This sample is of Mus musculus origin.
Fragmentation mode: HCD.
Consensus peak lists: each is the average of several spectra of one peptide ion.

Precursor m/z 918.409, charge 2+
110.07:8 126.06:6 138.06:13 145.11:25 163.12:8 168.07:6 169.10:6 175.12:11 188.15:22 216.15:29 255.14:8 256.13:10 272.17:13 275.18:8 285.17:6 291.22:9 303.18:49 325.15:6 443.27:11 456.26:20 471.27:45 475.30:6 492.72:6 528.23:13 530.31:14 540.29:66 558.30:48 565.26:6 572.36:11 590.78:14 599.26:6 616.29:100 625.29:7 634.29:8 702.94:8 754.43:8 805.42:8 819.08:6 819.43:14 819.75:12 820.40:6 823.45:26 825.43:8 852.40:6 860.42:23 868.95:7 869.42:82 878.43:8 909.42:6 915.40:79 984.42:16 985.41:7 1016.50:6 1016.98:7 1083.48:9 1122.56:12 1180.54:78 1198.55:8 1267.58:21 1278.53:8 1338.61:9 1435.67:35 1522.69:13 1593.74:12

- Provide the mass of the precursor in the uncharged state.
  By the relation M = (m/z − 1.00728) × 2, M is 1834.803 Da.

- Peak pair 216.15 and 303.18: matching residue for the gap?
  The separation is 87.03, consistent with serine (S) at residue mass 87.03.

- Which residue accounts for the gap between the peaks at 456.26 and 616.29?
  Peak-to-peak difference 160.03; matches cysteine (C) with carbamidomethylation, residue mass 160.03.

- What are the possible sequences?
  1) [+144.1021]-ASPASPVS[+79.9663]PSDC[+57.0215]PSPR	almost certain, 99%

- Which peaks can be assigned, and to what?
  * 145.11 = tag ion
* 169.10 = internal PA
* 175.12 = y(1)
* 188.15 = a(1)
* 216.15 = b(1)
* 255.14 = y(2)-NH3
* 256.13 = internal SPA
* 272.17 = y(2)
* 275.18 = a(2)
* 285.17 = b(2)-H2O
* 303.18 = b(2)
* 443.27 = a(4)
* 456.26 = y(4)
* 471.27 = b(4)
* 492.72 = y(9)-H3PO4++
* 530.31 = a(5)
* 540.29 = b(5)-H2O
* 558.30 = b(5)
* 590.78 = y(11)-H3PO4++
* 599.26 = y(5)-NH3
* 616.29 = y(5)
* 634.29 = y(12)-H3PO4++
* 754.43 = b(7)
* 823.45 = b(8)-H3PO4
* 869.42 = p-H3PO4++
* 915.40 = y(8)
* 984.42 = y(9)-H3PO4
* 985.41 = y(9)-H3PO4 iso1
* 1083.48 = y(10)-H3PO4
* 1122.56 = b(11)-H3PO4
* 1180.54 = y(11)-H3PO4
* 1267.58 = y(12)-H3PO4
* 1338.61 = y(13)-H3PO4
* 1435.67 = y(14)-H3PO4
* 1522.69 = y(15)-H3PO4

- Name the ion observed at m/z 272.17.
  The signal at m/z 272.17 corresponds to y(2), namely the last 2 residues (PR), charge 1+.

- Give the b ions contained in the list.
  b1, b2, b4, b5 and b7.

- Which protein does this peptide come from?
  SAM and SH3 domain-containing protein 1 (Sash1, P59808), residues 1007 to 1022.